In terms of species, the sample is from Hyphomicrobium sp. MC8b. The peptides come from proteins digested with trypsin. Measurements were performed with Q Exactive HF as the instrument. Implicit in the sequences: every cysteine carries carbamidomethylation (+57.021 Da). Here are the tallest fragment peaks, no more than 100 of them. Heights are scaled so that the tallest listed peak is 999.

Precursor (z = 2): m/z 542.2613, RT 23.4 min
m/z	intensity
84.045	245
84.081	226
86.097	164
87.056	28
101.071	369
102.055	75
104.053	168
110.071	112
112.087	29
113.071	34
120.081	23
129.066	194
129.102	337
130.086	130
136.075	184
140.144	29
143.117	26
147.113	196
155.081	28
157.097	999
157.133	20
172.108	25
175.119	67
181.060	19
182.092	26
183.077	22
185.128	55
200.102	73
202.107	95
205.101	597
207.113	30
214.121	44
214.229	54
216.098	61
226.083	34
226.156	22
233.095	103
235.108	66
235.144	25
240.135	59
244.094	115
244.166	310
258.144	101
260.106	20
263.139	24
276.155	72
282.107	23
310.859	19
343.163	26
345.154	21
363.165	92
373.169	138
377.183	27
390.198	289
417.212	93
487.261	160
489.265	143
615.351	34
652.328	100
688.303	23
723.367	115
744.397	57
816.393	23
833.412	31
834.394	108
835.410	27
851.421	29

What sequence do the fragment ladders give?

The neutral mass calculated from the precursor m/z 542.2613 and charge 2+ is 1082.508 Da.

Beginning at water plus a proton (19.018), read the y ions from the C-terminus:
y1 147.113: +128.095 = K
y2 276.155: +129.042 = E
y3 390.198: +114.043 = N
y4 489.265: +99.067 = V
y5 652.328: +163.063 = Y
y6 723.367: +71.039 = A
y7 851.421: +128.054 = Q
What is left from the last y ion to MH+: 232.09 = a gap consistent with M + T

Together the steps give <232.09>QAYVNEK, with each open stretch written as its mass.

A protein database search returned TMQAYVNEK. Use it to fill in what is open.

232.09 Da is TM, whose residues add up to 232.088.
Total: 1082.507 Da calculated, 1082.508 Da from the precursor.

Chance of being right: 0.99
Labelled peaks: 147.113 -> y(1) | 276.155 -> y(2) | 390.198 -> y(3) | 489.265 -> y(4) | 652.328 -> y(5) | 723.367 -> y(6) | 851.421 -> y(7) | 233.095 -> b(2) | 129.102 -> y(1)-H2O | 130.086 -> y(1)-NH3 | 258.144 -> y(2)-H2O | 373.169 -> y(3)-NH3 | 833.412 -> y(7)-H2O | 834.394 -> y(7)-NH3 | 417.212 -> y(7)-H2O²⁺ | 205.101 -> a(2) | 343.163 -> VNE internal | 363.165 -> QAY internal | 377.183 -> YVN internal | 84.045 -> imm. E-H2O | 84.081 -> imm. K-NH3 | 87.056 -> imm. N | 101.071 -> imm. Q | 102.055 -> imm. E | 104.053 -> imm. M | 136.075 -> imm. Y